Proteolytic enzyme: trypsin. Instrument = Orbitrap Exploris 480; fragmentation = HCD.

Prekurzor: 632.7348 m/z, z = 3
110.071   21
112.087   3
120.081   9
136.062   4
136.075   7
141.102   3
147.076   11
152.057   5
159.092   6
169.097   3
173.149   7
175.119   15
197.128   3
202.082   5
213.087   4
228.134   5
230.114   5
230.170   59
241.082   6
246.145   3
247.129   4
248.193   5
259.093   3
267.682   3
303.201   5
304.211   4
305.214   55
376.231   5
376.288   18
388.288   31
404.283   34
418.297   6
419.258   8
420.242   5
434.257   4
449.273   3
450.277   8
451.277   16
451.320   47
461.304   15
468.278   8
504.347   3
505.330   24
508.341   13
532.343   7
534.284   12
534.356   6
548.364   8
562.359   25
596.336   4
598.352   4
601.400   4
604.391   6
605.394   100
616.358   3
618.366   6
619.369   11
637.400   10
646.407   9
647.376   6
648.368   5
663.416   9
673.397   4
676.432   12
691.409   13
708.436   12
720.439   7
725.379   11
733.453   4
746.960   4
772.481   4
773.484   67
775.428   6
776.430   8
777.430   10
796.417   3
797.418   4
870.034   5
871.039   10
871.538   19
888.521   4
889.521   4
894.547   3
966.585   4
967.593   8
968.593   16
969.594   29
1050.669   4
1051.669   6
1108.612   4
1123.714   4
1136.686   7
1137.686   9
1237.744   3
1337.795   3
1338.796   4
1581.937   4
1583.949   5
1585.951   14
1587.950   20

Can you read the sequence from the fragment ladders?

A neutral mass of 1895.183 Da follows from the precursor at m/z 632.7348 with charge 3+.

y ladder (C-terminus first), start = water + proton (19.018):
y1 451.320: +432.302 = K(+304.21)
y2 508.341: +57.021 = G
y3 605.394: +97.053 = P
y4 676.432: +71.038 = A
y5 773.484: +97.052 = P
From: last y ion; to: whole peptide (MH+); difference: 1122.71 = a stretch that the mass alone does not identify

Here is the b series, read from the N-terminus and starting from a proton (1.007):
b1 404.283: +403.276 = V with the terminal +304.21
b2 505.330: +101.047 = T
b3 691.409: +186.079 = W
b4 1123.714: +432.305 = K(+304.21)

Matched peptide: (+304.21)-VTWK(+304.21)PAPGK(+304.21). Calculated mass: 1895.181 Da.

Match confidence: high
Peak annotations: 605.394 y3, 773.484 y5, 305.214 intact tag, 451.320 y1, 404.283 b1, 562.359 b4(2+), 505.330 b2, 376.288 a1, 691.409 b3, 508.341 y2, 676.432 y4, 637.400 b6-H2O(2+), 663.416 a3, 646.407 b6(2+), 720.439 int TWK(+304.21), 159.092 imm W, 303.201 y3(2+), 601.400 int K(+304.21)PA, 673.397 b3-H2O, 746.960 y8(2+), 1123.714 b4